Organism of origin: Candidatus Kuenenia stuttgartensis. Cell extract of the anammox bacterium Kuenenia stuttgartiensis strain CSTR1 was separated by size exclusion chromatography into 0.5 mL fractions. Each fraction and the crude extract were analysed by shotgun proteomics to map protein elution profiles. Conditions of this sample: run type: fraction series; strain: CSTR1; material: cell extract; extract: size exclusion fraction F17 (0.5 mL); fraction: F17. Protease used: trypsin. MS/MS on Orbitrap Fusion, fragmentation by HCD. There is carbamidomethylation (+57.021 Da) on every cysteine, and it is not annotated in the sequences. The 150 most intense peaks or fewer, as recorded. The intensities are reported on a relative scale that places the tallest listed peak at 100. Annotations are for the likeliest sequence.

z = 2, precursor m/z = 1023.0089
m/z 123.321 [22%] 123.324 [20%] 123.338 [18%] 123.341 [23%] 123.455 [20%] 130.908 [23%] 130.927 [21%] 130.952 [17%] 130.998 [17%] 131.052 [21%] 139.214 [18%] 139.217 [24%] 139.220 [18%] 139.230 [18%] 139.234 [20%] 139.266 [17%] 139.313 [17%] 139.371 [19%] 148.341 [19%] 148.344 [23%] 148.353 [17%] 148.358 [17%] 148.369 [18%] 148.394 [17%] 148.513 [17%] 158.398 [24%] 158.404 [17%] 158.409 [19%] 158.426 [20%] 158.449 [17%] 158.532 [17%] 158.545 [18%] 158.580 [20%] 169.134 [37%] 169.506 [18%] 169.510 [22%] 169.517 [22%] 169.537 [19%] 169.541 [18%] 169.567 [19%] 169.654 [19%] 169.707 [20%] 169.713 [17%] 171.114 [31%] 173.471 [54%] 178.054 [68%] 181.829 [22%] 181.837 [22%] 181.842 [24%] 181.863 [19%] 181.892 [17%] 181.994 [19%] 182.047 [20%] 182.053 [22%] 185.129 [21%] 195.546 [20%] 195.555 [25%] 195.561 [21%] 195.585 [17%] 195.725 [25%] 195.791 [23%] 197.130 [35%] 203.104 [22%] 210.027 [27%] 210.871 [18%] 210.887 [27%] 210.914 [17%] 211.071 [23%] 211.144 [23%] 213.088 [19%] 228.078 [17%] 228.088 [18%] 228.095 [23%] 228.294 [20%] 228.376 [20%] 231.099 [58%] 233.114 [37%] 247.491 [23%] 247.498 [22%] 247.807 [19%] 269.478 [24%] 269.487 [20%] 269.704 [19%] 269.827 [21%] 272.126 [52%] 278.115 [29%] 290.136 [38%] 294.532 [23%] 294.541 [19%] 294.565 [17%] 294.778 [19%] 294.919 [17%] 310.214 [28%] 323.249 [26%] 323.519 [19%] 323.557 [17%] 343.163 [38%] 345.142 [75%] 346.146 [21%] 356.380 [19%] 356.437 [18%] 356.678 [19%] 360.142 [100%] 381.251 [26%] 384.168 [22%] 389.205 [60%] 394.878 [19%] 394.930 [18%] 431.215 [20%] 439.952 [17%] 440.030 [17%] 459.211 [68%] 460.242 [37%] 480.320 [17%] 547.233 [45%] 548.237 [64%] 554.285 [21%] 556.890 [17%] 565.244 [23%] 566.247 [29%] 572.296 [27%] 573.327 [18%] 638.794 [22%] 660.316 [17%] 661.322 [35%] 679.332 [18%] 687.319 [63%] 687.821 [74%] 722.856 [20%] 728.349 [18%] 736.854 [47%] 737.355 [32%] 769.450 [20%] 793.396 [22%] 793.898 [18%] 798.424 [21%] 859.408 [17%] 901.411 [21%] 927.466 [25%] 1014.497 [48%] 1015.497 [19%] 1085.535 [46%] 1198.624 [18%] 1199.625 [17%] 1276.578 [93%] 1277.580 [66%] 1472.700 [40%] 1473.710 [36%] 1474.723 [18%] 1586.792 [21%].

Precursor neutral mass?
It is 2044.003 Da, since (m/z − 1.00728) × 2 gives that value.

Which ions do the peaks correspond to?
233.114 y(2) | 290.136 y(3) | 389.205 y(4) | 460.242 y(5) | 573.327 y(6) | 769.450 y(8) | 231.099 b(2) | 360.142 b(3) | 459.211 b(4) | 572.296 b(5) | 859.408 b(8) | 1276.578 b(11) | 638.794 b(11)^2 | 687.319 b(12)^2 | 1472.700 b(13) | 736.854 b(13)^2 | 793.396 b(14)^2 | 272.126 y(3)-H2O | 213.088 b(2)-H2O | 554.285 b(5)-H2O | 203.104 a(2) | 431.215 a(4) | 1014.497 precursor-NH3^2 | 310.214 int(PVL) | 343.163 int(AVGD) | 381.251 int(PVLA) | 480.320 int(PVLAV) | 687.821 b(12)^2 M+1 | 737.355 b(13)^2 M+1 | 793.898 b(14)^2 M+1 | 1277.580 b(11) M+1 | 1473.710 b(13) M+1 | 1474.723 b(13) M+2

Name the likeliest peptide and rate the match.
  TEEVLSAEKCEPVLAVGDV | 0.99

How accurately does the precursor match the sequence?
The theoretical m/z is 1023.0090, which gives an error of -0.1 ppm.

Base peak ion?
That peak, m/z 360.142, is b(3): the first 3 residues (TEE), charge 1+.